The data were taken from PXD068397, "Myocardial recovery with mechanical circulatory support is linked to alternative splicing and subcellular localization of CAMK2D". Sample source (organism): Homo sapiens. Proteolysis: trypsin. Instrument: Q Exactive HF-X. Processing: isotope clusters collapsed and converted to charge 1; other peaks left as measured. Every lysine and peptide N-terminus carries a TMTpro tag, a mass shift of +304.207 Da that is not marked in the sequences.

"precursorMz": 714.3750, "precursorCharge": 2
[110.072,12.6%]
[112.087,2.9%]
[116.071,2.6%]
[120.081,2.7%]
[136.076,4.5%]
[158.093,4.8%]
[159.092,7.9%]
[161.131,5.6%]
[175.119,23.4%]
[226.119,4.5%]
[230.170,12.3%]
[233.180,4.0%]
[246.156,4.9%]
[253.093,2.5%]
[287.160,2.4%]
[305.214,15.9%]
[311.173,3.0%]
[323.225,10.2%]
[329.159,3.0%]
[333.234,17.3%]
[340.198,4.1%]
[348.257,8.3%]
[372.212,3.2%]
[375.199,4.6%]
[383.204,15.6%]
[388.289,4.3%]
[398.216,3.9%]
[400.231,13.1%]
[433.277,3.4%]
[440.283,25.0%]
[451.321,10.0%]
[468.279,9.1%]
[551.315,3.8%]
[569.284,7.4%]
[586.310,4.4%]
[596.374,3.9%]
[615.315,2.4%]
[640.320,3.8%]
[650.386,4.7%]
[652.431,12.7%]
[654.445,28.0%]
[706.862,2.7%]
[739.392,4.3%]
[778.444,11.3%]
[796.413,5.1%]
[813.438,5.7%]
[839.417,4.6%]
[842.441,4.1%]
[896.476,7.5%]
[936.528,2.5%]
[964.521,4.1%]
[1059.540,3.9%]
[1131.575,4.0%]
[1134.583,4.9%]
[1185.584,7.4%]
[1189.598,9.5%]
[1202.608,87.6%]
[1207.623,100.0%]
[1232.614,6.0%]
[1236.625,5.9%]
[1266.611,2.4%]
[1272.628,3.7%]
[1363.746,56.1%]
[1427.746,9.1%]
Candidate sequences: {"YM[Oxidation]VQWPGAR": 0.99}
Chemical formula: C59[13C]7H99N15[15N]2O16S; From protein: Constitutive coactivator of PPAR-gamma-like protein 1 (FAM120A, Q9NZB2); Species: Homo sapiens
Identified fragments:
* 112.087 = immonium R-NH3
* 136.076 = immonium Y
* 158.093 = y1-NH3
* 159.092 = immonium W
* 175.119 = y1
* 226.119 = int PGA
* 246.156 = y2
* 305.214 = tag ion
* 383.204 = y4-NH3
* 400.231 = y4
* 440.283 = a1
* 468.279 = b1
* 551.315 = b2-CH4SO
* 569.284 = y5-NH3
* 586.310 = y5
* 615.315 = b2
* 650.386 = b3-CH4SO
* 778.444 = b4-CH4SO
* 796.413 = y7-NH3
* 813.438 = y7
* 842.441 = b4
* 896.476 = y8-CH4SO
* 964.521 = b5-CH4SO
* 1427.746 = prec